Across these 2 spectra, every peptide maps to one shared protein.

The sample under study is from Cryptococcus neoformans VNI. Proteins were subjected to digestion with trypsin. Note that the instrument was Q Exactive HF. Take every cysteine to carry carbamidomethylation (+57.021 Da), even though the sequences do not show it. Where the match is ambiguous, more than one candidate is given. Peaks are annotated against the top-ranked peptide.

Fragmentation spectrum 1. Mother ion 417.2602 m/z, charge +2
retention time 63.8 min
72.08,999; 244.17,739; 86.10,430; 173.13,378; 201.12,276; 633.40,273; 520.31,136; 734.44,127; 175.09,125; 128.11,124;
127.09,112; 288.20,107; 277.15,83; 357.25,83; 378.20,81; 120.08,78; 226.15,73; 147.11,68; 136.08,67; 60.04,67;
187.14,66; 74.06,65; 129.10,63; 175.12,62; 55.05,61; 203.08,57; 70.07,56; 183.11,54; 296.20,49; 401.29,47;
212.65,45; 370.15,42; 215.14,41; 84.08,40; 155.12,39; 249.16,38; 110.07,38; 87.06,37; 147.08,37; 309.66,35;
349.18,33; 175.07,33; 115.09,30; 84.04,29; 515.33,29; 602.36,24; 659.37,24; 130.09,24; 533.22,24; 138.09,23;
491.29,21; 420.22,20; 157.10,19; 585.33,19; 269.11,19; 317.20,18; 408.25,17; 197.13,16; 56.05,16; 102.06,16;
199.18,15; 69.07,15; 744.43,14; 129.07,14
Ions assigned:
y1 +K	147.11
y2 +P	244.17
y3 +I	357.25
y4 +Y	520.31
y5 +L	633.40
y5^2	317.20
y6 +T	734.44
b2 +VT	201.12
y1-H2O	129.10
y1-NH3	130.09
y2-H2O	226.15
b2-H2O	183.11
b3-H2O	296.20
a2	173.13
precursor-H2O^2	408.25
int TL-CO	187.14
int TL-H2O	197.13
int TL	215.14
int LY-CO	249.16
int LY	277.15
int TLY	378.20
int TLYI	491.29
P immonium	70.07
V immonium	72.08
T immonium	74.06
K-NH3 immonium	84.08
L/I immonium	86.10
Y immonium	136.08
Interpretation: VTLYIPK
Assignment confidence: confident, 99%
Also possible: nothing close
Probably co-isolated: TMHYISNILR, 3+, precursor 416.56. Ions: y1 175.12, y2 288.20, b3 370.15, y3 401.29, y4 515.33, b4 533.22, y5 602.36

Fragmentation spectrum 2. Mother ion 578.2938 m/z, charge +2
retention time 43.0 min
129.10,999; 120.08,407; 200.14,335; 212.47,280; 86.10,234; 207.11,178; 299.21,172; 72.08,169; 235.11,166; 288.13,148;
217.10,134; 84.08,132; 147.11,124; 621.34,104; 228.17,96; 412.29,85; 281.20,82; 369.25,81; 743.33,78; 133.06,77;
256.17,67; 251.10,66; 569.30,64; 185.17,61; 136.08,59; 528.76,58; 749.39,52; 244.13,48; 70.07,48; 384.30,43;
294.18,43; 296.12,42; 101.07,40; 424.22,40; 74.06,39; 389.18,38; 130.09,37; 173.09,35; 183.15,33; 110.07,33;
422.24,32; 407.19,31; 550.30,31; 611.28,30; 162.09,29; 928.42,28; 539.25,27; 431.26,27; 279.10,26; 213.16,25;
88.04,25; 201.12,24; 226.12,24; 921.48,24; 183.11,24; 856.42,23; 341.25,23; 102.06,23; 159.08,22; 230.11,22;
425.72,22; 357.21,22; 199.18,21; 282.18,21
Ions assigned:
y1 +K	147.11
y2 +F	294.18
y3 +Q	422.24
y4 +Q	550.30
y5 +A	621.34
y6 +Q	749.39
y7^2 +T	425.72
y8 +A	921.48
b2 +FS	235.11
b4 +AT	407.19
y1-H2O	129.10
y1-NH3	130.09
b2-H2O	217.10
b3-H2O	288.13
b4-H2O	389.18
a2	207.11
T immonium	74.06
K-NH3 immonium	84.08
Q immonium	101.07
F immonium	120.08
Interpretation: FSATQAQQFK
Assignment confidence: confident, 99%
Also possible: nothing close

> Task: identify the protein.
Alpha-mannosidase (CNAG_00696, J9VMA8).

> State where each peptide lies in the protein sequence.
VTLYIPK (104-110), FSATQAQQFK (326-335).

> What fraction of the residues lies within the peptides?
Coverage by residue: 17 of 1147 (1%).